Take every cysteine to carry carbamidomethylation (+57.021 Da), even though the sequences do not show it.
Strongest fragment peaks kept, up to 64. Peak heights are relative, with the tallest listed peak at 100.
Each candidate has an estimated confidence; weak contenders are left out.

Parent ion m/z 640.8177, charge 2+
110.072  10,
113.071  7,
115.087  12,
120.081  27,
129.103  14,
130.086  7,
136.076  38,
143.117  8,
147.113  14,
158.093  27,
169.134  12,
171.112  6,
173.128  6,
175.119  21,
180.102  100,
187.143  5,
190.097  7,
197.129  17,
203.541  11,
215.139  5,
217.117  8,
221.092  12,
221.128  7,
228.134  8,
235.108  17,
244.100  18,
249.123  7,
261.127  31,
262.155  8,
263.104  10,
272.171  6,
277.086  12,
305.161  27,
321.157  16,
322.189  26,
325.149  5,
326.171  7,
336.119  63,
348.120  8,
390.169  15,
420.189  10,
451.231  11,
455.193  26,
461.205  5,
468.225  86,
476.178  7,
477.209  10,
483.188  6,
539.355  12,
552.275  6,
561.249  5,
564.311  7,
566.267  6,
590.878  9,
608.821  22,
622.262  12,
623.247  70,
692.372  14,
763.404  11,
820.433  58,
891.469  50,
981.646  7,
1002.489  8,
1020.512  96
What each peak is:
  175.119 y1
  322.189 y2
  451.231 y3
  564.311 y4
  692.372 y5
  763.404 y6
  820.433 y7
  891.469 y8
  1020.512 y9
  261.127 b2
  390.169 b3
  461.205 b4
  158.093 y1-NH3
  305.161 y2-NH3
  197.129 b2-CH4SO
  326.171 b3-CH4SO
  608.821 precursor-CH4SO(2+)
  348.120 int M(ox)EA
  120.081 F immonium
Putative peptide: LM(ox)EAGAQIEFR (prob. 0.99)
Modifications: oxidation on M2
Calculated mass: 1279.6231 Da
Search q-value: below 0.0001
Measured neutral mass: 1279.621 Da
Order taken from the database: L1-M2

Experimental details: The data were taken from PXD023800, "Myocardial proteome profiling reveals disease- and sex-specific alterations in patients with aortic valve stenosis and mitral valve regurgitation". The sample comes from Homo sapiens. Sample details: run type: pooled QC; method: Q Exactive HF-X, label-free data-dependent acquisition, unfractionated. The sample was digested using trypsin. These are HCD spectra.